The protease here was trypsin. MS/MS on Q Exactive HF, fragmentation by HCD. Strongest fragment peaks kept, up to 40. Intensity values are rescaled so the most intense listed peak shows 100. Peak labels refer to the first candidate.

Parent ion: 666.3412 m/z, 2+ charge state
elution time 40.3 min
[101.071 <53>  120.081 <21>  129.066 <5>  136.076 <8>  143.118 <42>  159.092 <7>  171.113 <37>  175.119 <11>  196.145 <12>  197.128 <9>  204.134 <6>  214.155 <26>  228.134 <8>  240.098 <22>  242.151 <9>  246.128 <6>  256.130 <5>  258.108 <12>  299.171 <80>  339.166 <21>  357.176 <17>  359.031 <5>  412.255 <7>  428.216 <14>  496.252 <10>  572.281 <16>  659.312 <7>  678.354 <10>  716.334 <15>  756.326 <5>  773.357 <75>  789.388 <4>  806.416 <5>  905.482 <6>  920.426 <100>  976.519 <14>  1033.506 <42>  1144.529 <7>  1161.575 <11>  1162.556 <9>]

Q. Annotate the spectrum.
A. 101.071 immonium Q, 120.081 immonium F, 136.076 immonium Y, 143.118 a2, 171.113 b2, 175.119 y1, 214.155 QI-CO internal, 228.134 VQ internal, 242.151 QI internal, 299.171 b3, 412.255 b4, 496.252 y4, 572.281 y10-H2O++, 659.312 y5, 716.334 y6, 756.326 y7-NH3, 773.357 y7, 920.426 y8, 1033.506 y9, 1144.529 y10-NH3, 1161.575 y10

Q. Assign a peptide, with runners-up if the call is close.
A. AVQIFGGYGYTR
Conf.: 0.99